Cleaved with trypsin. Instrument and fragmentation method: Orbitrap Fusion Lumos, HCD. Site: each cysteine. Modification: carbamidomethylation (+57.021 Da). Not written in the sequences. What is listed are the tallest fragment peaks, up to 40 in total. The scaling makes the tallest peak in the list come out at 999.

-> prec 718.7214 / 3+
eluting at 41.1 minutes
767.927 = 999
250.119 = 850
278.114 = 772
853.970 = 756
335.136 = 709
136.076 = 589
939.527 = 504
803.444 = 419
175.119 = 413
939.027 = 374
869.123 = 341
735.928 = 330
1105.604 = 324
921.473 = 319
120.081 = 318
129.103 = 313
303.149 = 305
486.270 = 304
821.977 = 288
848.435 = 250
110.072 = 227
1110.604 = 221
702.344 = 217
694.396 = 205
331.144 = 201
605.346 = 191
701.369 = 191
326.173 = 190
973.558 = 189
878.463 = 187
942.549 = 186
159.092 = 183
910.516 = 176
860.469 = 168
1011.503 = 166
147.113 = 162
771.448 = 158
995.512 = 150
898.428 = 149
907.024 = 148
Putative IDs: {"NYGITAPIDVHLM[Oxidation]VKPVDR": 0.99}
Monoisotopic mass: 2153.1303 Da
Precursor mass error: +5.6 ppm
Matched intensity: 66%
Residues whose order the peaks leave open: N1-Y2, P7-D9, M13-K15, P16-D18
Matched peaks:
110.072 Imm-H
136.076 Imm-Y
175.119 y1
250.119 a2
278.114 b2
326.173 int. PID
335.136 b3
486.270 y4
605.346 y10^2+
735.928 y13-CH4SO^2+
767.927 y13^2+
771.448 y14-CH4SO^2+
803.444 y14^2+
853.970 y15^2+
860.469 y7
907.024 y17-CH4SO^2+
910.516 y16^2+
939.027 y17^2+
939.527 y17^2+ isotope
973.558 y8
1110.604 y9